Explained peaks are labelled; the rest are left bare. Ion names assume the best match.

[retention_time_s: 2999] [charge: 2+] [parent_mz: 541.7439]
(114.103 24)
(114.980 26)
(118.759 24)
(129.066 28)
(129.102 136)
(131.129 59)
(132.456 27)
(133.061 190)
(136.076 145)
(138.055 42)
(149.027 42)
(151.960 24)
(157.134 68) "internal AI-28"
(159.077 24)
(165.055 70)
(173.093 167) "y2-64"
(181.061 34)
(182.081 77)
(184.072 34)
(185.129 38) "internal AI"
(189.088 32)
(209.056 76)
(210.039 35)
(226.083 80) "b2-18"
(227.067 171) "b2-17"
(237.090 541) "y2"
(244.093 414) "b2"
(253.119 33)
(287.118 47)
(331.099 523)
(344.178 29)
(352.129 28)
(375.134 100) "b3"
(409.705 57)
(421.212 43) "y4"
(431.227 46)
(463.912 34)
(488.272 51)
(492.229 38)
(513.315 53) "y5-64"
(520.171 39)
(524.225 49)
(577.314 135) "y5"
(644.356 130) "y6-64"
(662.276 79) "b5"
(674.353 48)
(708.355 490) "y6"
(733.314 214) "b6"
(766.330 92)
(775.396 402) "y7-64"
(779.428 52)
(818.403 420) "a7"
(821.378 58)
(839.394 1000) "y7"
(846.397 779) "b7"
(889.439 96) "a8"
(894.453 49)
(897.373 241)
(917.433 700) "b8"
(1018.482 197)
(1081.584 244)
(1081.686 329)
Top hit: DQMMRAIAM(+15.99)
Posterior probability: 0.99
Other contenders: none
Formula: C42H75N13O14S3; Calculated monoisotopic mass: 1081.4719 Da; From protein: E3 ubiquitin-protein ligase HUWE1 (HUWE1, Q7Z6Z7); Residues: 1373-1381; Organism: Homo sapiens; Observed mass: 1081.473 Da; Residues the ladder does not order: D1-Q2

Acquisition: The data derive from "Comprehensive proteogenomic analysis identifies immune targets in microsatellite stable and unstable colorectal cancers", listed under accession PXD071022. The origin of the sample is Homo sapiens. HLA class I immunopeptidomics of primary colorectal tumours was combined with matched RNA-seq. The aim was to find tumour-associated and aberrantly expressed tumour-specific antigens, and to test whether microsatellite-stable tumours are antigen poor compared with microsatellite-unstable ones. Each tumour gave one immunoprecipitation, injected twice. Sample conditions: material: primary tumor tissue (colon); clinical group: colorectal adenocarcinoma; extract: HLA class I peptides (W6/32 immunoprecipitation). The experiment did not involve protease digestion of the sample. For these measurements the instrument was Orbitrap Ascend.